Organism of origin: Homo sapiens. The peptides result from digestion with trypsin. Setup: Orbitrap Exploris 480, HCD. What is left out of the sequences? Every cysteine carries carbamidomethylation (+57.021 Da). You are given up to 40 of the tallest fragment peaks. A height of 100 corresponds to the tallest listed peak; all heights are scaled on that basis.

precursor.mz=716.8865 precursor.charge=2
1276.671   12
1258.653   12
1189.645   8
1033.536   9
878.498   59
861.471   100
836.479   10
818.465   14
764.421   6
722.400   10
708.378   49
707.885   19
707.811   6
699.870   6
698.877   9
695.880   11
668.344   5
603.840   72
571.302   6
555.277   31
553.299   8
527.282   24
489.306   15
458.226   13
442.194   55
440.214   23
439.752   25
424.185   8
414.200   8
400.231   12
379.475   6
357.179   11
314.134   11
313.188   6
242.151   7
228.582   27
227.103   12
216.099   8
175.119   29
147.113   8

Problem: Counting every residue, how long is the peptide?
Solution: Its length is 12 residues.

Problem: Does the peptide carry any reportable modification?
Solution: No.

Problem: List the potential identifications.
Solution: PESQIPPQRPQR
ID confidence: 99%
Could also be: none found

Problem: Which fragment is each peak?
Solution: y7-NH3 861.471, y10++ 603.840, y7 878.498, b4 442.194, p-NH3++ 708.378, b5 555.277, y1 175.119, y7++ 439.752, a5 527.282, p-H2O++ 707.885, int. ESQI 458.226, b2 227.103, b11 1258.653, y3 400.231, b3 314.134, b9 1033.536, b4-H2O 424.185, int. SQ 216.099, a4 414.200, y10-NH3 1189.645, int. QI 242.151, y6-NH3 764.421

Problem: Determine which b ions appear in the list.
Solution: b2, b3, b4, b5, b9 and b11.